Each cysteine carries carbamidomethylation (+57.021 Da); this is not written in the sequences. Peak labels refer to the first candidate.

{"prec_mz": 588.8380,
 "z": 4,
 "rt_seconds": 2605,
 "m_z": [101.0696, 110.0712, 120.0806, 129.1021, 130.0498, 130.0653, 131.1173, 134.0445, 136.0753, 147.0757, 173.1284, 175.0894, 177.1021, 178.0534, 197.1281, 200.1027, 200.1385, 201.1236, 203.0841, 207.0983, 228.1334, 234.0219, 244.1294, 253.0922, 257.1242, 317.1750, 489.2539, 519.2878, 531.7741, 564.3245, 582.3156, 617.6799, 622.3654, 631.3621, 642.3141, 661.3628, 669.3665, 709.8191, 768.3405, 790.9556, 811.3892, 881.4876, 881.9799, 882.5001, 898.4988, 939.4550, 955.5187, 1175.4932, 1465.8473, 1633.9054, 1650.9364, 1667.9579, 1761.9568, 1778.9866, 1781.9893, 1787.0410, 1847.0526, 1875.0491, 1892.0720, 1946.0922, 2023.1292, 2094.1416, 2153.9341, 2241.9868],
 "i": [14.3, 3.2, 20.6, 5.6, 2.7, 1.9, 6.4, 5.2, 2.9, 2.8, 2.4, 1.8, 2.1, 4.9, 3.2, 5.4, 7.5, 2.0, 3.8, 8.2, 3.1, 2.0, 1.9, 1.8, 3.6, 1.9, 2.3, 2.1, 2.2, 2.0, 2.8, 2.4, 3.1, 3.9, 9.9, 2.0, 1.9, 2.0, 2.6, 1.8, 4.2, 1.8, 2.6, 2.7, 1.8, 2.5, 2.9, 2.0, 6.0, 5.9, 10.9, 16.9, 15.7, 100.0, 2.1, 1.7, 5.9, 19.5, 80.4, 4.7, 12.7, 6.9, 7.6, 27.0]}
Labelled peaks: b17 (1778.9866); b18 (1892.0720); b18-NH3 (1875.0491); b17-NH3 (1761.9568); Q immonium (101.0696); b19 (2023.1292); b16 (1650.9364); a2 (200.1385); b20 (2094.1416); y1 (131.1173); b14 (1465.8473); b16-NH3 (1633.9054); AQ internal (200.1027); b18^3+ (631.3621); MA internal (203.0841); AAN internal (257.1242); b2 (228.1334); DK internal (244.1294); b17-NH3^2+ (881.4876); MA-CO internal (175.0894)
Possible sequences:
#1 NIDKAKNLRAKAAANAQLMAQI-(-0.98), good, 90%
PTMs: amidation on the C-terminus; Precursor mass error: +0.4 ppm; Intensity explained: 61%; Cleavages seen: 8 of 21; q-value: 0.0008; Protein match: Urocortin-3 (Ucn3, Q924A4); Residues: 139-160; Order not shown by the fragments: N1-I2, D3-A14, N15-A16

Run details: Species listed for the study: Homo sapiens and Mus musculus. Protease treatment was omitted before the peptides were measured. The data come from Q Exactive.